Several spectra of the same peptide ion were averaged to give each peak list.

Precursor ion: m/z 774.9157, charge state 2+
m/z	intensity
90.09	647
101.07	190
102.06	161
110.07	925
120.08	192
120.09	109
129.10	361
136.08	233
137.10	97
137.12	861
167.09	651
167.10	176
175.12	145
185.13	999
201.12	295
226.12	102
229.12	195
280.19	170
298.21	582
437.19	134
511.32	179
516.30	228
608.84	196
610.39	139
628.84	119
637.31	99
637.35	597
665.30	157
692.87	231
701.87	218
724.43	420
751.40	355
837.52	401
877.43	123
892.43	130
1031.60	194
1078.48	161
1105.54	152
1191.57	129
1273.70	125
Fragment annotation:
101.07 imm Q
102.06 imm E
110.07 imm H
201.12 a2
229.12 b2
637.31 a6
665.30 b6
892.43 b8
1105.54 b10
Peptide call: VEGGQH[Carbamidomethyl]LNVNVLR[Carbamidomethyl]
Est. probability: 90%
Alternatives: none found
Modified residues: carbamidomethylation on H6 and carbamidomethylation on R13; Calculated monoisotopic mass: 1547.8168 Da; Intensity explained: 20%; Backbone bonds with an ion: 4 of 12; Source protein: Autonomous glycyl radical cofactor (grcA, P68066); Residues: 67-79; Species: Escherichia coli

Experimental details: Biological source: Escherichia coli. Peptides were fragmented with HCD.